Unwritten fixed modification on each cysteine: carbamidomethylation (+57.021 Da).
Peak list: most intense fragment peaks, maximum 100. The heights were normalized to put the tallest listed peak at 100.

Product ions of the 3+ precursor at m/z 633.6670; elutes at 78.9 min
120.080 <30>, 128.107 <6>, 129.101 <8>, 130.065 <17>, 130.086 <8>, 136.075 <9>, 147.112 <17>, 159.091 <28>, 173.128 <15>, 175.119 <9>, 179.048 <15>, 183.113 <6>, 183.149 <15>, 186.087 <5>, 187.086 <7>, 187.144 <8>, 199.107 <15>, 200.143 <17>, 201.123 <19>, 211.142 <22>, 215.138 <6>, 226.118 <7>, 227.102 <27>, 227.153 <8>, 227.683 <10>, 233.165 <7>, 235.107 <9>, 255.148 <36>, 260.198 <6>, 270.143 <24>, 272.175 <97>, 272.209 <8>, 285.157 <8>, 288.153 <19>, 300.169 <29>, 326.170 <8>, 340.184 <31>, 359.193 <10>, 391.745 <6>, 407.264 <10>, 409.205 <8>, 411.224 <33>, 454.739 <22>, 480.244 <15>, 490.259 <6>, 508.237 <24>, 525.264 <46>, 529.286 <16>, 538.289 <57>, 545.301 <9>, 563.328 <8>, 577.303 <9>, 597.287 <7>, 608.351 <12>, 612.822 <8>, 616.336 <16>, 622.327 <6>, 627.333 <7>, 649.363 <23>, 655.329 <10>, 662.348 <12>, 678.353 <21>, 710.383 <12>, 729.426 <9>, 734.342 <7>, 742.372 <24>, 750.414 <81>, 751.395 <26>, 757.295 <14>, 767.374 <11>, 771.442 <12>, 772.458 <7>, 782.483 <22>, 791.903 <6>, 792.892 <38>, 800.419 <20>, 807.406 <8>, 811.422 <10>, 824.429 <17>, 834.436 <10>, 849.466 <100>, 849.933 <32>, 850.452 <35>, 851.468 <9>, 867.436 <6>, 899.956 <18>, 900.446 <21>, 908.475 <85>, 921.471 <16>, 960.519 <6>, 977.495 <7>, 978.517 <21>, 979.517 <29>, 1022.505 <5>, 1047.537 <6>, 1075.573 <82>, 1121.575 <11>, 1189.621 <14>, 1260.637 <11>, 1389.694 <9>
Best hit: WLPLEANPEVTNQFLK (firm, 99%)
Molecular formula: C89H135N21O25
Calculated mass: 1897.9938 Da
Bond coverage: 12 of 15
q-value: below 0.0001
Organism: Homo sapiens
Measured neutral mass: 1897.979 Da
Order taken from the database: W1-L2, P3-L4, N12-Q13
Fragment assignments:
120.080	F immonium
129.101	y1-H2O
130.086	y1-NH3
147.112	y1
159.091	W immonium
260.198	y2
272.175	a2
300.169	b2
326.170	int(PEV)
340.184	int(PLE)
407.264	y3
411.224	int(PLEA)
525.264	int(PLEAN)
529.286	y9-H2O(2+)
538.289	y9(2+)
622.327	y11-NH3(2+)
649.363	y5
710.383	b6
750.414	y6
791.903	y14-NH3(2+)
800.419	y14(2+)
807.406	b7-NH3
824.429	b7
849.466	y7
921.471	b8
960.519	y8-H2O
978.517	y8
1075.573	y9
1189.621	y10
1260.637	y11
1389.694	y12

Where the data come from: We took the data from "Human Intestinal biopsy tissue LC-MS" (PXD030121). This sample is of Homo sapiens origin. Enzymatic digestion was performed using trypsin. Fragmentation: HCD; instrument: Orbitrap Exploris 480.